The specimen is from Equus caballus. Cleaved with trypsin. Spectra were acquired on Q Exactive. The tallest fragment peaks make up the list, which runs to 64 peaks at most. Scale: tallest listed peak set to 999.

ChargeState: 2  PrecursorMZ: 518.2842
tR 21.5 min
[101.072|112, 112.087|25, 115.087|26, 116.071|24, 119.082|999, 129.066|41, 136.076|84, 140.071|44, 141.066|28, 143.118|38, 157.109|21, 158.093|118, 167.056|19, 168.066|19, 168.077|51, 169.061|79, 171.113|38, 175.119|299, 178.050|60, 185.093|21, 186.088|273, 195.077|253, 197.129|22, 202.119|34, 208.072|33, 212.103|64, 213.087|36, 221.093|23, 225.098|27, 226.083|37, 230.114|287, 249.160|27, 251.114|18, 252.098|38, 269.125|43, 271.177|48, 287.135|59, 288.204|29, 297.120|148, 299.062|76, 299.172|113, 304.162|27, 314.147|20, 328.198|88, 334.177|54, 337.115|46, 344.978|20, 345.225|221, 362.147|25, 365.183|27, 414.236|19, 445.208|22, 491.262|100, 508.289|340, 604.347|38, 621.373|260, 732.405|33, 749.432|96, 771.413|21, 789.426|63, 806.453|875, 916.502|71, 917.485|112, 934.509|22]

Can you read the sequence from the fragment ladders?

The neutral mass is 1034.554 Da for the 2+ precursor at m/z 518.2842.

y ladder (C-terminus first), start = water + proton (19.018):
y1 175.119: +156.101 = R
y2 288.204: +113.085 = L/I
y3 345.225: +57.021 = G
y4 508.289: +163.064 = Y
y5 621.373: +113.084 = L/I
y6 749.432: +128.059 = Q
y7 806.453: +57.021 = G
y8 934.509: +128.056 = Q
Between the last y ion and the whole peptide (MH+): 101.05 = T

b ladder, read from the N-terminal end, beginning with a proton (1.007):
b2 230.114: +229.107 = a gap that fits Q + T (order open)
b3 287.135: +57.021 = G

Peptide matched to the spectrum: TQGQLYGLR, computed mass 1034.551 Da. Telling L from I takes more than these masses.

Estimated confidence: 0.99
Labelled peaks: 101.072 is immonium Q, 112.087 is immonium R-17, 136.076 is immonium Y, 143.118 is int(GL-28), 157.109 is y1-18, 158.093 is y1-17, 171.113 is int(GL), 175.119 is y1, 186.088 is int(QG), 202.119 is a2, 212.103 is b2-18, 213.087 is b2-17, 221.093 is int(YG), 230.114 is b2, 269.125 is b3-18, 271.177 is y2-17, 287.135 is b3, 288.204 is y2, 299.172 is int(GQL), 314.147 is int(QGQ), 328.198 is y3-17, 334.177 is int(LYG), 345.225 is y3, 491.262 is y4-17, 508.289 is y4, 604.347 is y5-17, 621.373 is y5, 732.405 is y6-17, 749.432 is y6, 789.426 is y7-17, 806.453 is y7, 917.485 is y8-17, 934.509 is y8